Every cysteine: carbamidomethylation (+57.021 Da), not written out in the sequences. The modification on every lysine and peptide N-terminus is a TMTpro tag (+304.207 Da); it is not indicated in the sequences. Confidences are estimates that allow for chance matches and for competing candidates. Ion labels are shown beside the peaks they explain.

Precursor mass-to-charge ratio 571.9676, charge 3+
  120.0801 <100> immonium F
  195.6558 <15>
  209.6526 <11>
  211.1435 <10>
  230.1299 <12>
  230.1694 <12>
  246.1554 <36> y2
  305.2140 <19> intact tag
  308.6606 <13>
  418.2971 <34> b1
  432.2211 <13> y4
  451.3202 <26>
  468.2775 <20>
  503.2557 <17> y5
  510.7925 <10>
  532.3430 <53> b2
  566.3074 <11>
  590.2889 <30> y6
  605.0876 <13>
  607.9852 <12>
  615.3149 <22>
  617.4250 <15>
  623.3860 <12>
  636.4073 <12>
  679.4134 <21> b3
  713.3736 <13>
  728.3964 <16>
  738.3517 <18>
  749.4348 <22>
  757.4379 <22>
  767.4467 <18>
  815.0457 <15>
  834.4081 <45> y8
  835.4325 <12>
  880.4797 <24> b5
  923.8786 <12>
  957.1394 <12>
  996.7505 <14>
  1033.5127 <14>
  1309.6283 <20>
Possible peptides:
* INFSNPFSAADAR (confidence 0.99)
Modifications: only the fixed ones; Calculated monoisotopic mass: 1712.8807 Da; Precursor neutral mass: 1712.881 Da; Order not shown by the fragments: S4-N5, P6-F7, A10-D11, A12-R13

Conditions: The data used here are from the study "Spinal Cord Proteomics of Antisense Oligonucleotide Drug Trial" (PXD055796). The sample comes from Homo sapiens. Sample details: run type: fraction series; material: spinal cord tissue; extract: high-pH reversed-phase peptide fraction; fraction: 23. Enzymatic digestion was performed using trypsin. Acquisition details: instrument Orbitrap Astral, fragmentation HCD.